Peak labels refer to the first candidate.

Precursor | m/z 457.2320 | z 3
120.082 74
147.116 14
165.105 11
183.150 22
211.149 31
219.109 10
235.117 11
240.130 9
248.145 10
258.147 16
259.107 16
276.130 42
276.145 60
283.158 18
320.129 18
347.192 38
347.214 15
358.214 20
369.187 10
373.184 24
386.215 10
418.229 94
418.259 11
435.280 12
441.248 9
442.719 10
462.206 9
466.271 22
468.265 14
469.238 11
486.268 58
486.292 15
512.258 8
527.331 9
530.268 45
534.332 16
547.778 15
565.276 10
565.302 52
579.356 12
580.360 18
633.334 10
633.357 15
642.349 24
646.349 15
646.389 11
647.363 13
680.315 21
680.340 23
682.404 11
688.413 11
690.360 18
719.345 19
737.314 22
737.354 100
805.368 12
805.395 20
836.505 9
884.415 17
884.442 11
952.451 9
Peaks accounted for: [(120.082, "imm. F"), (147.116, "y1"), (258.147, "y2-H2O"), (259.107, "b2-NH3"), (276.130, "b2"), (283.158, "y5^2+"), (347.192, "y3"), (358.214, "int. PLF"), (373.184, "b3"), (418.229, "y4"), (442.719, "y8^2+"), (468.265, "b4-H2O"), (469.238, "b4-NH3"), (486.268, "b4"), (547.778, "y10^2+"), (565.302, "y5"), (633.334, "b5"), (680.315, "y6"), (690.360, "b6"), (719.345, "y7-H2O"), (737.354, "y7"), (805.395, "b7"), (884.415, "y8"), (952.451, "b8")]
Shortlist:
1) FQPLFGDFAAEK (0.99)
PTMs: none | Formula: C66H92N14O18 | Monoisotopic mass: 1368.6714 Da | Matched intensity: 55% | Backbone bonds with an ion: 9 of 11 | Organism: Homo sapiens | Observed mass: 1368.674 Da

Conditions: Taxon: Homo sapiens. The sample was digested using trypsin. These spectra were measured on TripleTOF 5600.